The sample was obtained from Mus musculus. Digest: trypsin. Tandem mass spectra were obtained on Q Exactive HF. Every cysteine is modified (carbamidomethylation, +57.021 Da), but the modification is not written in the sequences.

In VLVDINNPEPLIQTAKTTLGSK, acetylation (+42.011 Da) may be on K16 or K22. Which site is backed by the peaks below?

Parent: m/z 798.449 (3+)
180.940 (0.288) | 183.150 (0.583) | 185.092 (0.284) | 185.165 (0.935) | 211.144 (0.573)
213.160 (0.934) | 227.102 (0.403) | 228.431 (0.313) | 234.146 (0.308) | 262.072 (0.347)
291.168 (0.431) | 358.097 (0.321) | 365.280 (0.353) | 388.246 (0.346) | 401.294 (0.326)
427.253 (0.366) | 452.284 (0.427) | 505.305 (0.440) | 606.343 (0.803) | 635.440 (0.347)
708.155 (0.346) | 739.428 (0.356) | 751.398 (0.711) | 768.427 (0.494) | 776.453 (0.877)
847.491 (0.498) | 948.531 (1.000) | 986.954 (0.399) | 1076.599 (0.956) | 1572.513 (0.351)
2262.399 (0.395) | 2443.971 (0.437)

The modification lies on K16, hence VLVDINNPEPLIQTAK[Acetyl]TTLGSK. ion(s): y3 at 291.168, y5 at 505.305 and y6 at 606.343 | fits: K16 | does not fit: K22.

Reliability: very high, 99%
Interpreted peaks: 234.15 is y2 | 291.17 is y3 | 505.31 is y5 | 606.34 is y6 | 776.45 is y7 | 847.49 is y8 | 948.53 is y9 | 1076.60 is y10 | 213.16 is b2 | 427.25 is b4 | 768.43 is b7 | 751.40 is b7-NH3 | 185.17 is a2 | 183.15 is internal-PL-CO | 211.14 is internal-PL | 227.10 is internal-PE